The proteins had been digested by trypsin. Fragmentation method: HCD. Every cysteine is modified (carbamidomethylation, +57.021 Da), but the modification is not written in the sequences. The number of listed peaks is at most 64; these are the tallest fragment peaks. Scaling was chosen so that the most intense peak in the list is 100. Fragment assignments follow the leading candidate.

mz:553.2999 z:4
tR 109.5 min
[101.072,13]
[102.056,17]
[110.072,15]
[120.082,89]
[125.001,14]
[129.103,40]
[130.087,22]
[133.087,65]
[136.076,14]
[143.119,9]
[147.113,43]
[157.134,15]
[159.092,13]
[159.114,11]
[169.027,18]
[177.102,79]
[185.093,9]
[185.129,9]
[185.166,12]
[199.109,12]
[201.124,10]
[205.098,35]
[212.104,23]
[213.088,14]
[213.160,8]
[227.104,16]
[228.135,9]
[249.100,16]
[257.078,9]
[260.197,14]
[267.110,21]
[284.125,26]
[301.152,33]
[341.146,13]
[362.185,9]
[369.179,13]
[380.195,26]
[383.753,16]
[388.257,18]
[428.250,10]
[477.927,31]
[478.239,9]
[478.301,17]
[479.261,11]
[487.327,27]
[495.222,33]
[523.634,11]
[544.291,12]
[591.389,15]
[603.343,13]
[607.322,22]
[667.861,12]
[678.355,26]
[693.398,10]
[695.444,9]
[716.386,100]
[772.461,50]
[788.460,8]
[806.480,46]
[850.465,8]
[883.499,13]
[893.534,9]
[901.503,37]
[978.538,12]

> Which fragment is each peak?
mz,ion
716.386,y12^2
120.082,imm. F
147.113,y1
129.103,y1-H2O
301.152,int. QAT
477.927,y12^3
678.355,b6
380.195,b3
130.087,y1-NH3
607.322,b5
267.110,b2
102.056,a1
249.100,b2-H2O
110.072,imm. H
603.343,y10^2
341.146,int. PEN
101.072,imm. Q
978.538,y8
667.861,y11^2
479.261,b4
362.185,b3-H2O

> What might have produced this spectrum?
  EHLVQATPENLQEARTFVK, 99%

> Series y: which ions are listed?
y1, y8, y10, y11 and y12.

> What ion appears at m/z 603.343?
Ion: y10^2. m/z: 603.343. Corresponds to the last 10 residues (NLQEARTFVK), charge 2+.